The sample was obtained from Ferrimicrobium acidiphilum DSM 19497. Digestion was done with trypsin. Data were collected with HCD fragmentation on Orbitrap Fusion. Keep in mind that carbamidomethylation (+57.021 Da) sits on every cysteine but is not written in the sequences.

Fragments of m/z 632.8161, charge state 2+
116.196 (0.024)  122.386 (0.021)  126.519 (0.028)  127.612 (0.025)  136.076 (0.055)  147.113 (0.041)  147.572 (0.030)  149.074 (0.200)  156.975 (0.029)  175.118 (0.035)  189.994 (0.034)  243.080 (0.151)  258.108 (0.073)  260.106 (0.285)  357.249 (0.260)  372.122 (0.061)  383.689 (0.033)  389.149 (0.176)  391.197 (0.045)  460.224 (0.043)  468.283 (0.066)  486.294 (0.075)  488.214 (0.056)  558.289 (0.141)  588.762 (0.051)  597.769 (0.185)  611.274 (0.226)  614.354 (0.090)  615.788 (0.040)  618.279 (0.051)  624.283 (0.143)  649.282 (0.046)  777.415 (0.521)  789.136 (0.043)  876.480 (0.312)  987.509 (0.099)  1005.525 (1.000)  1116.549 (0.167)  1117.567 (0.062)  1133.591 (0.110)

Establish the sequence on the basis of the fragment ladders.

For precursor m/z 632.8161 and charge 2+: neutral mass 1263.618 Da.

We read the y series from the C-terminus, starting from water plus a proton (19.018):
y1 147.113: +128.095 = K
y3 357.249: +210.136 = possibly L/I + P (order not shown)
y4 486.294: +129.045 = E
y5 614.354: +128.060 = Q
y6 777.415: +163.061 = Y
y7 876.480: +99.065 = V
y8 1005.525: +129.045 = E
y9 1133.591: +128.066 = Q
Step from the final y ion to the whole peptide (MH+): 131.03 = M

We read the b series from the N-terminus, starting from a proton (1.007):
b2 260.106: +259.099 = possibly C(+57.02) + V, or M + Q (order not shown)
b3 389.149: +129.043 = E
b4 488.214: +99.065 = V

Combined: MQEVYQE{210.136}K. These steps give only the mass of each gap.

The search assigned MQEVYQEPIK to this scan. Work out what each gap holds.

210.136: PI, 210.137 by calculation
The peptide's calculated mass is 1263.617 Da.

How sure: 99%
Ion assignments:
ion	m/z
imm Y	136.076
y1	147.113
b2-NH3	243.080
int QE	258.108
b2	260.106
y3	357.249
b3-NH3	372.122
b3	389.149
int VYQ	391.197
a4	460.224
y4-H2O	468.283
y4	486.294
b4	488.214
y9-H2O²⁺	558.289
y5	614.354
y6	777.415
y7	876.480
y8-H2O	987.509
y8	1005.525
y9-NH3	1116.549
y9	1133.591